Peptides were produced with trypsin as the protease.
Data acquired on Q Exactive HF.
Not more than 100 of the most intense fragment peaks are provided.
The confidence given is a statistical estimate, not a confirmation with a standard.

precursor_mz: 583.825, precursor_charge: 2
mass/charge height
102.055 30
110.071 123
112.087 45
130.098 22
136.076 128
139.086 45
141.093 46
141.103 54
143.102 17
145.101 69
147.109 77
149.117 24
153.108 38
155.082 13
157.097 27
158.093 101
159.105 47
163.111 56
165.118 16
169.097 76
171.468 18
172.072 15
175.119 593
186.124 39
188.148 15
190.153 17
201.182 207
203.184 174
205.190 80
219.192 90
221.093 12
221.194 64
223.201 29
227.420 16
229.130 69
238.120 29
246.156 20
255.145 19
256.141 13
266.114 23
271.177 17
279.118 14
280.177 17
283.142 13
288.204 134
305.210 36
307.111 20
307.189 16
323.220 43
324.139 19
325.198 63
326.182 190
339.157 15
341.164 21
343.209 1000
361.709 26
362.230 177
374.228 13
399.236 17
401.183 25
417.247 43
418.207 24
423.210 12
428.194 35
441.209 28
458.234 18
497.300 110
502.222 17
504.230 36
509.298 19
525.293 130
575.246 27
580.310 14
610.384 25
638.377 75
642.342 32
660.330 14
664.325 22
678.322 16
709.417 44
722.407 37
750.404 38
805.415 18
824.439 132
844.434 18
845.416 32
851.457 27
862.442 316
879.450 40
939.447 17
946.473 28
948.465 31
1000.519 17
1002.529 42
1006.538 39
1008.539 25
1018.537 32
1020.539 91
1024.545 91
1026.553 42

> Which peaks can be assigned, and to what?
175.12: y1+, 246.16: y2+, 343.21: y3+, 458.23: y4+, 805.42: y7+, 362.23: b1+, 525.29: b2+, 638.38: b3+, 709.42: b4+, 824.44: b5+, 158.09: y1-NH3+, 229.13: y2-NH3+, 325.20: y3-H2O+, 326.18: y3-NH3+, 441.21: y4-NH3+, 497.30: a2+, 610.38: a3+, 141.10: int. PA-CO, 169.10: int. PA, 112.09: Imm-R-NH3, 136.08: Imm-Y, 305.21: intact tag

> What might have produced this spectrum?
(itraq8)-GYLADPAR (0.99)

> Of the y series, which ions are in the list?
y1, y2, y3, y4 and y7.